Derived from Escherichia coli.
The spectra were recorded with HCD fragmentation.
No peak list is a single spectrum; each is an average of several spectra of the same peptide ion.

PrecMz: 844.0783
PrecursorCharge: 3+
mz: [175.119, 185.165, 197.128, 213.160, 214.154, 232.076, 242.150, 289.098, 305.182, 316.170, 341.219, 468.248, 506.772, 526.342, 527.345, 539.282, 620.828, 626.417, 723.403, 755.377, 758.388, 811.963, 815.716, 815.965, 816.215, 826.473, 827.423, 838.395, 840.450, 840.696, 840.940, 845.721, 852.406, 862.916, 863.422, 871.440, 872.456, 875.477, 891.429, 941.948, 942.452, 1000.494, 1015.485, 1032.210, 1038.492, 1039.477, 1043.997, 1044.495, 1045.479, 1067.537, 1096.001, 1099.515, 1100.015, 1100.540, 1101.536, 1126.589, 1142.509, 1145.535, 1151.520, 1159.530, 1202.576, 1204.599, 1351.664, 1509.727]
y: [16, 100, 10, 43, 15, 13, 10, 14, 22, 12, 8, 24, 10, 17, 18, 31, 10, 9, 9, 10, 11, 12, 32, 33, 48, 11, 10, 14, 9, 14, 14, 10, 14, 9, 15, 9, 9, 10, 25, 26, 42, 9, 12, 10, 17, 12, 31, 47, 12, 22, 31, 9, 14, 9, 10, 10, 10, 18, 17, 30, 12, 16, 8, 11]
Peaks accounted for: 175.119 is y1, 214.154 is a2, 242.150 is b2, 341.219 is b3, 827.423 is b8, 838.395 is precursor-NH3+++, 852.406 is y15++, 1038.492 is y19++, 1151.520 is y10
ID: QLVNGTVDGRIPEGESMQELSDR - 90%
Mods: none
Formula: C103H172N32O40S
Explained intensity: 11%
Bonds covered: 6 of 22
From protein: Probable phosphoglycerate mutase GpmB (gpmB, P0A7A2)
Location: 106-128